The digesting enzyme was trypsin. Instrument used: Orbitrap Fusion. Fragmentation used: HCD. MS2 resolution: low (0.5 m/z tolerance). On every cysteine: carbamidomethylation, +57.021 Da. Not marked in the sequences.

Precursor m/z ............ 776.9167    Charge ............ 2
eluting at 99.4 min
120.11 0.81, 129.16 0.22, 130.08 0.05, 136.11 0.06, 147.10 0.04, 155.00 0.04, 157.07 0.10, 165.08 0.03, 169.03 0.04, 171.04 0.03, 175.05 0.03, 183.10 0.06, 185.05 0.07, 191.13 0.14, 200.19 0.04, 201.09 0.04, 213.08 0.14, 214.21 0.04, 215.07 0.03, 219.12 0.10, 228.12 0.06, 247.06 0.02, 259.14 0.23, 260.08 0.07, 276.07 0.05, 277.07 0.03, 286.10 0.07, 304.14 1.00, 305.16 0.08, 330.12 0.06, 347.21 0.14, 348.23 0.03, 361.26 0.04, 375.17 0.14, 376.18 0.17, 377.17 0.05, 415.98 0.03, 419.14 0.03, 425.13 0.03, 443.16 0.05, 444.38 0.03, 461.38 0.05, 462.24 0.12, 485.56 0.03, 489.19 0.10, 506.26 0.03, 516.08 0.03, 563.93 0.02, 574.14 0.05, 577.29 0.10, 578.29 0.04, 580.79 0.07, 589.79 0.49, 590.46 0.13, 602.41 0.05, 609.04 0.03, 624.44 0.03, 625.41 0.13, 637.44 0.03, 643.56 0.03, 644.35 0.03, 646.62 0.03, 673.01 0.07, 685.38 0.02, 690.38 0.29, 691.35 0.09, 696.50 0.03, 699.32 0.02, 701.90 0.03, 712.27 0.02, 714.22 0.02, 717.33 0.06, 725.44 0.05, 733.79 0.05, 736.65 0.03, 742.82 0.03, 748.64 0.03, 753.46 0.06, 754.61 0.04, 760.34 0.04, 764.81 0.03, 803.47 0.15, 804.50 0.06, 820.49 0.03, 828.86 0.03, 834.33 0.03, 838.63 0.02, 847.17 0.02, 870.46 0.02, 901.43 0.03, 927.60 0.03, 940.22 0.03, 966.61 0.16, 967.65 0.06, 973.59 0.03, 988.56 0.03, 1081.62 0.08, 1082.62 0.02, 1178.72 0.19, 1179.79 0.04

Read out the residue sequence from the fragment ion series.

The 2+ precursor ion, m/z 776.9167, has neutral mass 1551.819 Da.

y series, read from the C-terminus, beginning at water plus a proton (19.018):
y1 147.10: +128.08 = K/Q
y3 361.26: +214.16 = a gap that could be D + V, or L/I + T
y4 462.24: +100.98 = T
y5 577.29: +115.05 = D
y6 690.38: +113.09 = L/I
y7 803.47: +113.09 = L/I
y8 966.61: +163.14 = Y
y9 1081.62: +115.01 = D
y10 1178.72: +97.10 = P
Step from the final y ion to the whole peptide (MH+): 374.11 = a gap (residues unknown)

Stepping through the b ions from the N-terminus, beginning from a proton (1.007):
b? 157.07: +156.06 = a gap that could be R, or G + V
b? 304.14: +147.07 = F
b? 375.17: +71.03 = A

Together the steps give [156.06]FAPDYLLDT[214.16](K/Q), with each open stretch written as its mass. I and L are not distinguished.

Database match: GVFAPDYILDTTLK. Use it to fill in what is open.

156.06 Da is GV, whose residues add up to 156.090.
214.16 Da is TL, whose residues add up to 214.132.
The peptide's calculated mass is 1551.818 Da.

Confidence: 0.99
Annotated peaks:
120.11 immonium F
129.16 a2 or y1-H2O
136.11 immonium Y
147.10 y1
157.07 b2
276.07 a3
286.10 b3-H2O
304.14 b3
347.21 a4
361.26 y3
375.17 b4
462.24 y4
577.29 y5
578.29 y5 iso1
589.79 y10(2+)
625.41 y11(2+)
690.38 y6
691.35 y6 iso1
803.47 y7
804.50 y7 iso1
966.61 y8
967.65 y8 iso1
1081.62 y9
1082.62 y9 iso1
1178.72 y10
1179.79 y10 iso1